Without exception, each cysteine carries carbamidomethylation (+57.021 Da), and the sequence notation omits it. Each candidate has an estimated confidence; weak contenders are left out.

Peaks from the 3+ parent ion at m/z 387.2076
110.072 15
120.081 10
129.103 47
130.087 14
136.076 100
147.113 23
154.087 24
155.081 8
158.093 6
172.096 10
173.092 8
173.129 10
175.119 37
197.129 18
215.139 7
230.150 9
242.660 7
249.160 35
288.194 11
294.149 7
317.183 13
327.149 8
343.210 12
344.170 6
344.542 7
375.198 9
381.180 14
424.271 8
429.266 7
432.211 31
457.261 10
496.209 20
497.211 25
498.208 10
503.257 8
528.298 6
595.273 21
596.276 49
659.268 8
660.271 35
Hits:
#1 RPVAM(ox)VM(ox)PAR | fairly high
Mods: oxidation on M5 and oxidation on M7
Chemical formula: C48H86N16O13S2
Monoisotopic mass: 1158.6002 Da
Precursor mass error: +0.7 ppm
Matched intensity: 9%
Bonds covered: 3 of 9
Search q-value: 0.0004
Organism: Homo sapiens
Order not fixed by the main ion series: R1-A4, M5-M7, P8-A9
Assignments: y1-17 158.093, y1 175.119, y3 343.210, b4 424.271

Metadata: Organism: Homo sapiens. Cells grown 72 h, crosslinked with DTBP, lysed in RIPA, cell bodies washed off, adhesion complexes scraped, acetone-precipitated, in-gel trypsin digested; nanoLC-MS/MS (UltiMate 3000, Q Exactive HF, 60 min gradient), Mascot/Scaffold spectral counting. Cleaved with trypsin. What were the spectra measured on? Q Exactive HF.